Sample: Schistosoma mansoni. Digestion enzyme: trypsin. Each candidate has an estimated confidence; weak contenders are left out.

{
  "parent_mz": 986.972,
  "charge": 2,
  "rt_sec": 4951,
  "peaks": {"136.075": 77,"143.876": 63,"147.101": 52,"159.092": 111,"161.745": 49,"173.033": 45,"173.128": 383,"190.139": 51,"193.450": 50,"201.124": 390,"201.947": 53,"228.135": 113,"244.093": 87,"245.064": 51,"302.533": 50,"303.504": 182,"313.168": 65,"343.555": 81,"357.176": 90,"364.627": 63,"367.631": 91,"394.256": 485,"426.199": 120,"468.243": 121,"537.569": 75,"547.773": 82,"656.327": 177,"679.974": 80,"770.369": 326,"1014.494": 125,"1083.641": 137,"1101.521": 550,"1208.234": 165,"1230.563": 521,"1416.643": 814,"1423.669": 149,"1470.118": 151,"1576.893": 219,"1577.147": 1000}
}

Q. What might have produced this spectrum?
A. SLLNEWESMLNSTSSFK (99%)

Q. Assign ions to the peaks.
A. immonium W at 159.09; a2 at 173.13; b2 at 201.12; internal-LN at 228.14; internal-NE at 244.09; internal-LNE at 357.18; y4 at 468.24; y6 at 656.33; y7 at 770.37; y9 at 1014.49; y10 at 1101.52; y11 at 1230.56; y12 at 1416.64

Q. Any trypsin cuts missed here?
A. No missed sites.

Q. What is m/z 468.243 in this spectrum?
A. That peak, m/z 468.243, is y4: the last 4 residues (SSFK), charge 1+.

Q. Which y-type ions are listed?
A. y4, y6, y7, y9, y10, y11 and y12.

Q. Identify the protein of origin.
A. Phosphatidylinositol-3-phosphatase SAC1 (G4VJY4), residues 167 to 183; the same sequence is also encoded elsewhere (other genes: 2).